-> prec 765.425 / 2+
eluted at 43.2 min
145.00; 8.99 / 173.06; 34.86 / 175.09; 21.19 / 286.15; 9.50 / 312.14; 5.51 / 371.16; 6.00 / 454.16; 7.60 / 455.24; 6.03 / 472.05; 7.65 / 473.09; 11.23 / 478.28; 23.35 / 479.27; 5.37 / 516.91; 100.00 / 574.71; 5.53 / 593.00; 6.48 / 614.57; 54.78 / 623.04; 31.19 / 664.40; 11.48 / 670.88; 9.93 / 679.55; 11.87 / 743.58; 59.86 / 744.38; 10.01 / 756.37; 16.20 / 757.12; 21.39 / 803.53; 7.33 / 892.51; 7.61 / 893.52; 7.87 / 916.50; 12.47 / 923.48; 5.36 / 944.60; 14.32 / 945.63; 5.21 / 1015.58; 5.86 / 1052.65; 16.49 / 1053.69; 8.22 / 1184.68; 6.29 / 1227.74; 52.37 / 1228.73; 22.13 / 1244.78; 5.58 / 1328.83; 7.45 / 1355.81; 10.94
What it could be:
#1 TALPDVIRGEVGFR (0.99)
Mods: none
Theoretical neutral mass: 1528.8362 Da
Share of listed intensity explained: 62%
Bond coverage: 7 of 13
From protein: Extracellular solute-binding protein family 1 (Ccel_2112, B8I424)
Species: Ruminiclostridium cellulolyticum
Stretches of unproven order: T1-A2, P4-D5, V6-R8, V11-F13
Ions assigned:
175.09  y1+
478.28  y4+
664.40  y6+
516.91  y9++
1244.78  y11+
623.04  y11++
679.55  y12++
173.06  b2+
286.15  b3+
923.48  b9+
1052.65  b10+
1355.81  b13+
803.53  y7-NH3+
916.50  y8-NH3+
1015.58  y9-NH3+
1227.74  y11-NH3+
145.00  a2+
756.37  p-H2O++
479.27  y4+ isotope
1053.69  b10+ isotope
1228.73  y11-NH3+ isotope

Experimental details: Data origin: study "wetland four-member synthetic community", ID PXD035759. Recorded for this sample: organism: Ruminiclostridium cellulolyticum + Desulfovibrio vulgaris + Methanospirillum hungatei + Methanosaeta concilii; strain: H10 + Hildenborough + JF-1 + GP6; material: cells (quad-culture cell pellet); medium: modified VM medium with 10 g/L cellulose. Enzyme: trypsin. Fragmentation by HCD; spectra measured on LTQ Orbitrap Elite. Fragment m/z values are accurate only to about 0.5.